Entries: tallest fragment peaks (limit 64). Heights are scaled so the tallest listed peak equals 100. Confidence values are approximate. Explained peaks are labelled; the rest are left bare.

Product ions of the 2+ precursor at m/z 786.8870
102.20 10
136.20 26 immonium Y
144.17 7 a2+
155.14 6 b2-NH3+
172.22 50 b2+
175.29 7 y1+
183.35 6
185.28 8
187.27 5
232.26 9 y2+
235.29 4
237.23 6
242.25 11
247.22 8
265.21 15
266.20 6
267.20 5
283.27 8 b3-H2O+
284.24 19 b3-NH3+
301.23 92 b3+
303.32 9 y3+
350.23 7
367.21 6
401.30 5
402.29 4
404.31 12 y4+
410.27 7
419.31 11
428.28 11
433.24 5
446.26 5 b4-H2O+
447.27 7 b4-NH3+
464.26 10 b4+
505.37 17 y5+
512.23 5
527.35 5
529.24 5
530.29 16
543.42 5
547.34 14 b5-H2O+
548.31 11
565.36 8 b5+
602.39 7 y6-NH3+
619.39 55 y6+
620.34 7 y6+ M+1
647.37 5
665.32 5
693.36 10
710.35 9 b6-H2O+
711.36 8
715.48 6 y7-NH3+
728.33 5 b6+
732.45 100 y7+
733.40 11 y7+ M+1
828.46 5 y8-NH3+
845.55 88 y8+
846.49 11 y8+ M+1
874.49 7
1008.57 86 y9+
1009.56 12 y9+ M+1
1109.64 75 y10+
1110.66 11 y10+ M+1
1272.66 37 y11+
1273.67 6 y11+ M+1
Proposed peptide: NGEYTYIINTTAGR (confidence 99%)
Error: +0.9 ppm
Matched intensity: 79%
Bonds covered: 12 of 13
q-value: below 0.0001
Precursor neutral mass: 1571.759 Da

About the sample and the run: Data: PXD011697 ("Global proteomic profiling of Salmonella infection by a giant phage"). Material from Salmonella phage SPN3US was analysed. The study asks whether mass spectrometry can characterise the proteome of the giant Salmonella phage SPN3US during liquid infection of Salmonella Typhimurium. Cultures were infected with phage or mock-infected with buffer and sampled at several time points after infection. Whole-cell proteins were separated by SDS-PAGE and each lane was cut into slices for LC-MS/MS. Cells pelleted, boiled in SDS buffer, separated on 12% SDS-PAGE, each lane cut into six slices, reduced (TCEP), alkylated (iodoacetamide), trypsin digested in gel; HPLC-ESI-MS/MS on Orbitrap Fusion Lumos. The sample: material: cells; medium: M9CA medium with glucose. The proteins had been digested by trypsin. Analysis was carried out on Orbitrap Fusion Lumos. Fragment tolerance: 0.5 m/z.